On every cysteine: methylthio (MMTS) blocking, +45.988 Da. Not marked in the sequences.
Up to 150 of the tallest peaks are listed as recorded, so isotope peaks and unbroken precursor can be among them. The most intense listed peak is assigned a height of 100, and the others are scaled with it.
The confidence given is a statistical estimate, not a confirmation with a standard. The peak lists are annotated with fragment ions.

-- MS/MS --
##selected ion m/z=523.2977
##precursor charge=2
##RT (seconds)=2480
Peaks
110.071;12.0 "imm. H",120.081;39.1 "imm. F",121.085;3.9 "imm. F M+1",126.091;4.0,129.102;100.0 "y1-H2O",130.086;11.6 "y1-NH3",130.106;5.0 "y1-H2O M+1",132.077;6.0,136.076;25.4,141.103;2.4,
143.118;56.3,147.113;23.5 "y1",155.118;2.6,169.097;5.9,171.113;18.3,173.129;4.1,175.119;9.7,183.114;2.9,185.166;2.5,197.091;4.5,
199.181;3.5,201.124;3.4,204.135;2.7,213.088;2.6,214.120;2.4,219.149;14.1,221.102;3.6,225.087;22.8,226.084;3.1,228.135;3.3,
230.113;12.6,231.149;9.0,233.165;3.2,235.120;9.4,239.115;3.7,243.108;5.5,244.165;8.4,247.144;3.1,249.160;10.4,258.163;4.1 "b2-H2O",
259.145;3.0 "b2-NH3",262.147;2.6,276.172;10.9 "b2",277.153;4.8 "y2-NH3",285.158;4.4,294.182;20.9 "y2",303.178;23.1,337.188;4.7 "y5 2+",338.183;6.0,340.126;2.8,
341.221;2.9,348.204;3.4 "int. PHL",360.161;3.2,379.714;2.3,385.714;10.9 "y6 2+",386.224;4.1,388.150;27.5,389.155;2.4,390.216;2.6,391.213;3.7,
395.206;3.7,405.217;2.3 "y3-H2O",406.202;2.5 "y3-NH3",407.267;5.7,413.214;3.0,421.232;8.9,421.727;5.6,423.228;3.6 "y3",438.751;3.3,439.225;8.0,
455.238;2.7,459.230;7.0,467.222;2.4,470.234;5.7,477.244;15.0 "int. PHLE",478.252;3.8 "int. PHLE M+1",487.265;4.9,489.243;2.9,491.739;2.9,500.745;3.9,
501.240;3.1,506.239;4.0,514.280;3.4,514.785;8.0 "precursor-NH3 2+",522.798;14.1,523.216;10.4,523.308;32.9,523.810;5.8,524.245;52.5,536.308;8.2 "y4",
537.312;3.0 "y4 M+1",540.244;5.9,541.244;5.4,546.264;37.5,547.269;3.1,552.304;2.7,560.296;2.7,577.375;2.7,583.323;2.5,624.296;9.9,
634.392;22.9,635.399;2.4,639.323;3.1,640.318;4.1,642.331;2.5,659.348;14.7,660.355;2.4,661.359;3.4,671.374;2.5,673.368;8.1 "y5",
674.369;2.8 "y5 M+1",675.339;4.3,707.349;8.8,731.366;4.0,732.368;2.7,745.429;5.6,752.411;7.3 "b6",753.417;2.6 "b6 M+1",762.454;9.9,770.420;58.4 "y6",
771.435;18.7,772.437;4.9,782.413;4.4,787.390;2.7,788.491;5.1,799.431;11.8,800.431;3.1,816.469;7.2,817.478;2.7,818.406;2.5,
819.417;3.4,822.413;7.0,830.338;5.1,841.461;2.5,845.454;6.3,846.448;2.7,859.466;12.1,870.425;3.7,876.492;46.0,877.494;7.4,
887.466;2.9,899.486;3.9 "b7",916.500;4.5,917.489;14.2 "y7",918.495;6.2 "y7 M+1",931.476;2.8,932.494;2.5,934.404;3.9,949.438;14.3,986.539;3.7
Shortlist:
- KFPHLEFK (prob. 99%)
Precursor error: +5.0 ppm | Matched intensity: 31% | Protein's organism: Rattus norvegicus | Neutral mass: 1044.581 Da | Order not fixed by the main ion series: none

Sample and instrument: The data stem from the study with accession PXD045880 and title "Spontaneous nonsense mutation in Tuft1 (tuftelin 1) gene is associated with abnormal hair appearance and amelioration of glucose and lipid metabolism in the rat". Source organism: Rattus norvegicus. Conditions of this sample: strain: BXH6 recombinant inbred; material: liver; genotype: wild type. The protease used was trypsin. Instrument used: Orbitrap Exploris 480. Fragmentation used: HCD.